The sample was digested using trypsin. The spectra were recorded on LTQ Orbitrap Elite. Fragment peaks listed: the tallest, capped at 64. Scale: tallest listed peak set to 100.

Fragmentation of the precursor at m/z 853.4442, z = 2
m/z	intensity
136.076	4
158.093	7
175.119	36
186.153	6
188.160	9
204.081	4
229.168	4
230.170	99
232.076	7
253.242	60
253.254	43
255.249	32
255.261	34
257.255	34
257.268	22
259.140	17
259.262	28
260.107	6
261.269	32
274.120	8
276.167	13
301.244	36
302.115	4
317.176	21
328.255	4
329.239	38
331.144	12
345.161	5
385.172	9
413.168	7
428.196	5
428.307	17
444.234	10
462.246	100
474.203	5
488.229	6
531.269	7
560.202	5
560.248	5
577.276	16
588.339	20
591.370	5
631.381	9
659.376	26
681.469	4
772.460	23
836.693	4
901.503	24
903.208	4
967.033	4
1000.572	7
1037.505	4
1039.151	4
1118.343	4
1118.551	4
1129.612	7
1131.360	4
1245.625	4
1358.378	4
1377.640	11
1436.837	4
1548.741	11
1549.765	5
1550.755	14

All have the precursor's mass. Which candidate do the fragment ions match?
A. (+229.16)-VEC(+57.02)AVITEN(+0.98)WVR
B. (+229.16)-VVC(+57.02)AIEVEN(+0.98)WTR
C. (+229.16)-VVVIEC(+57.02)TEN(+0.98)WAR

B, i.e. (+229.16)-VVC(+57.02)AIEVEN(+0.98)WTR. Match counts for b and y ions: 4 for A, 14 for B and 4 for C.

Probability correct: 99%
Annotated peaks: y(1) 175.119; y(2) 276.167; y(3) 462.246; y(4) 577.276; y(9) 1118.551; y(11) 1377.640; b(1) 329.239; b(2) 428.307; b(3) 588.339; b(4) 659.376; b(5) 772.460; b(6) 901.503; b(7) 1000.572; b(8) 1129.612; y(1)-NH3 158.093; y(2)-NH3 259.140; y(3)-H2O 444.234; y(4)-NH3 560.248; a(1) 301.244; a(4) 631.381; internal C(+57.02)A-CO 204.081; internal C(+57.02)A 232.076; internal VC(+57.02) 260.107; internal N(+0.98)W-CO 274.120; internal N(+0.98)W 302.115; internal VC(+57.02)A 331.144; internal C(+57.02)AI 345.161; internal C(+57.02)AIE 474.203; whole tag 230.170